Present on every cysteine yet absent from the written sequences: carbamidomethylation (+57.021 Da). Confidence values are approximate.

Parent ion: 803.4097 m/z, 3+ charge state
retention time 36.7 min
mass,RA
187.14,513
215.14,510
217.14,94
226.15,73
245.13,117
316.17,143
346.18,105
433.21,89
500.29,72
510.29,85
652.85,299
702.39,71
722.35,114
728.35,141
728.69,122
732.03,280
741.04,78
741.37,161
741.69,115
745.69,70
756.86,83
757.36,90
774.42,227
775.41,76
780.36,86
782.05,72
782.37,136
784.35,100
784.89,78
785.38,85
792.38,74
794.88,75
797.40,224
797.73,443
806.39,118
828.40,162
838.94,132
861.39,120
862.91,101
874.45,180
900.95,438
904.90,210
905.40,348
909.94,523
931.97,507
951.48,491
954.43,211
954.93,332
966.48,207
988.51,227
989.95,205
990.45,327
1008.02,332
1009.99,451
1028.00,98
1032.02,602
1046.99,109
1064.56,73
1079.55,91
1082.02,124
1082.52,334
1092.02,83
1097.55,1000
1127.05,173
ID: TLMSLDAEGSVPKPDAPVQAEPR
ID confidence: highly likely, 90%
Intensity explained: 41%
Backbone bonds with an ion: 10 of 22
Neutral mass: 2407.207 Da
Fragment matches: 1079.55 y10, 652.85 y12(2+) +PK, 702.39 y13(2+) +V, 774.42 y15(2+) +GS, 838.94 y16(2+) +E, 874.45 y17(2+) +A, 931.97 y18(2+) +D, 988.51 y19(2+) +L, 1032.02 y20(2+) +S, 1097.55 y21(2+) +M, 732.03 y21(3+), 215.14 b2 +TL, 346.18 b3 +M, 433.21 b4 +S, 187.14 a2, 797.40 p-18(3+), 797.73 p-17(3+)

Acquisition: Conditions of this sample: run type: standard. The experiment used HCD for fragmentation. Material: synthetic peptides.